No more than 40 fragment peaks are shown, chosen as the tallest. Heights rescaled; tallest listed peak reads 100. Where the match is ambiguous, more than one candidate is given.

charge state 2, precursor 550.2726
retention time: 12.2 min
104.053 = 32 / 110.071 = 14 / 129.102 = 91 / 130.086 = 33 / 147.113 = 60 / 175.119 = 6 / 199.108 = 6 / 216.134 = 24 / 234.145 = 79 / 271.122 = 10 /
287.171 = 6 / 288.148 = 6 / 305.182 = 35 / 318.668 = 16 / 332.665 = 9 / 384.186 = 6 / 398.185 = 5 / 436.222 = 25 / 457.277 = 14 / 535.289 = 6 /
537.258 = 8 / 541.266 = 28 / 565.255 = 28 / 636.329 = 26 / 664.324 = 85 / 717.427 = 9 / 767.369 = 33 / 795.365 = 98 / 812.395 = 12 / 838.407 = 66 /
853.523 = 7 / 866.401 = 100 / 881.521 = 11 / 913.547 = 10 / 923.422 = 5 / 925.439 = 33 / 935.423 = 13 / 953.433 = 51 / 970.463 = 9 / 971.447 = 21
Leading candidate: MRNYVMASK 99%
PTMs: none | Elemental formula: C46H78N14O13S2 | Explained intensity: 88% | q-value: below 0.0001 | Protein's organism: Akkermansia muciniphila | Measured neutral mass: 1098.531 Da | Order not shown by the fragments: M1-R2, N3-Y4
Fragment assignments: y_1 +K at 147.113, y_2 +S at 234.145, y_3 +A at 305.182, y_4 +M at 436.222, y_5 +V at 535.289, y_7 +NY at 812.395, b_2 +MR at 288.148, b_4 +NY at 565.255, b_5 +V at 664.324, b_5^2+ at 332.665, b_6 +M at 795.365, b_6^2+ at 398.185, b_7 +A at 866.401, b_8 +S at 953.433, y_1-H2O at 129.102, y_1-NH3 at 130.086, y_2-H2O at 216.134, y_3-H2O at 287.171, b_2-NH3 at 271.122, b_8-H2O at 935.423, a_4 at 537.258, a_5 at 636.329, a_6 at 767.369, a_7 at 838.407, a_8 at 925.439, parent-H2O^2+ at 541.266, immonium M at 104.053

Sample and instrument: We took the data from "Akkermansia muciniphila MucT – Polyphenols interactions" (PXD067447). The sample is from Akkermansia muciniphila ATCC BAA-835. Sample details: strain: MucT (ATCC BAA-835); material: cells; medium: basal medium; treatment: vehicle control; time: 21 h. The protease used was trypsin. Fragmentation was carried out by HCD, with Orbitrap Exploris 480 as the instrument.